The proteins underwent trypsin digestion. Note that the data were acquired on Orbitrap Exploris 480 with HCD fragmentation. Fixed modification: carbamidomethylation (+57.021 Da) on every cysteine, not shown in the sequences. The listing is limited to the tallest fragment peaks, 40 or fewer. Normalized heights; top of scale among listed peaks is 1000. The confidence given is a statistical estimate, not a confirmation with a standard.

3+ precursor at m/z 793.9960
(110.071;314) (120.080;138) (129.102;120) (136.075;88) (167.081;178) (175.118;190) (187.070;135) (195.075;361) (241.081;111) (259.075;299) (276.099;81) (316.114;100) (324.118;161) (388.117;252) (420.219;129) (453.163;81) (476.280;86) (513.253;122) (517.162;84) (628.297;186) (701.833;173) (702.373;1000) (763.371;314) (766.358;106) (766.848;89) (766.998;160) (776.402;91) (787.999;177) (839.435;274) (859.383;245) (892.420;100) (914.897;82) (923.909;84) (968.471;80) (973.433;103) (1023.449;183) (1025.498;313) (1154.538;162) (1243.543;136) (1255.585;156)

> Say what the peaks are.
y6 = 702.37, imm. H = 110.07, y9 = 1025.50, b2-NH3 = 259.08, y7 = 839.44, b3-NH3 = 388.12, y15(2+) = 859.38, y1 = 175.12, y11(2+) = 628.30, prec-H2O(3+) = 788.00, y12(2+) = 701.83, y10 = 1154.54, y11 = 1255.59, imm. F = 120.08, internal EG = 187.07, y7(2+) = 420.22, y9(2+) = 513.25, y13(2+) = 766.36, internal EEG = 316.11, y4 = 476.28, y16(2+) = 923.91, b4-NH3 = 517.16, y16-H2O(2+) = 914.90, b2 = 276.10, y8 = 968.47

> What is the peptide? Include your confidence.
QM[+15.9949]EEEGEEFTEGEHPETLSR
Estimated confidence: secure

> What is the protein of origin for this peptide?
Microtubule cross-linking factor 1 (MTCL1, Q9Y4B5), residues 1056 to 1075.

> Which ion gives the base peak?
The identity of the m/z 702.373 peak is y6: the last 6 residues (PETLSR), charge 1+.

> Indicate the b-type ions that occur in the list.
b2.

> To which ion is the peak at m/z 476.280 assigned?
The identity of the m/z 476.280 peak is y4: the last 4 residues (TLSR), charge 1+.